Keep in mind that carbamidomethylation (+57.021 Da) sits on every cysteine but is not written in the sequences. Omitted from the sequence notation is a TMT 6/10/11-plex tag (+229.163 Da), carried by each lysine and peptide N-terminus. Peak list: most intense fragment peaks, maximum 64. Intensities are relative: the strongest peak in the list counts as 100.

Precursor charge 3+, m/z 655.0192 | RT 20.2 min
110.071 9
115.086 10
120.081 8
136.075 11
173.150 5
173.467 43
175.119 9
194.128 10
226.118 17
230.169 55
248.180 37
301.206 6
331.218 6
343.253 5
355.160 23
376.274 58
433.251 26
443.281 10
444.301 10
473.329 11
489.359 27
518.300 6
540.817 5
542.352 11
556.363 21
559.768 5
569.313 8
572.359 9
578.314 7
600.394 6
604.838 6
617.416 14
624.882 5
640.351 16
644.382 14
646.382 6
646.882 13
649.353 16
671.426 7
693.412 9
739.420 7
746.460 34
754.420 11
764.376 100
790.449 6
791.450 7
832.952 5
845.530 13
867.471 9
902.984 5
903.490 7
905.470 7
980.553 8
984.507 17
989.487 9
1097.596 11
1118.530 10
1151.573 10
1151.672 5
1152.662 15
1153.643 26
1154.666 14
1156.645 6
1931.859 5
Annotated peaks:
- 136.08: Imm-Y
- 230.17: intact tag
- 355.16: int. PQE
- 376.27: y1
- 489.36: y2
- 578.31: b3
- 600.39: y3-NH3
- 617.42: y3
- 649.35: b4
- 746.46: y4
- 764.38: b5
- 845.53: y5
- 989.49: b7
- 1118.53: b8
Putative IDs:
1. YGQADPQEVEQLK, probability 99%
Mods: only the fixed ones; Chemical formula: C81[13C]8H141N19[15N]2O28; Monoisotopic mass: 1962.0464 Da; Mass error: -5.4 ppm; Intensity explained: 41%; Bonds covered: 9 of 12; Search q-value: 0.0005; Neutral mass: 1962.036 Da; Order not shown by the fragments: Y1-Q3, P6-Q7

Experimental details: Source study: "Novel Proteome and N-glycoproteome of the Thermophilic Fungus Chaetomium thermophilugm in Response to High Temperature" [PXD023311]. Taxonomy: Thermochaetoides thermophila. Recorded for this sample: strain: CGMCC 3.17990; material: mycelium; medium: CCM medium; time: 3 days growth; temperature: 30, 50 and 55 °C mixed in one TMT set; fraction: 6. Digestion: trypsin. Fragmentation by HCD; spectra measured on Q Exactive Plus.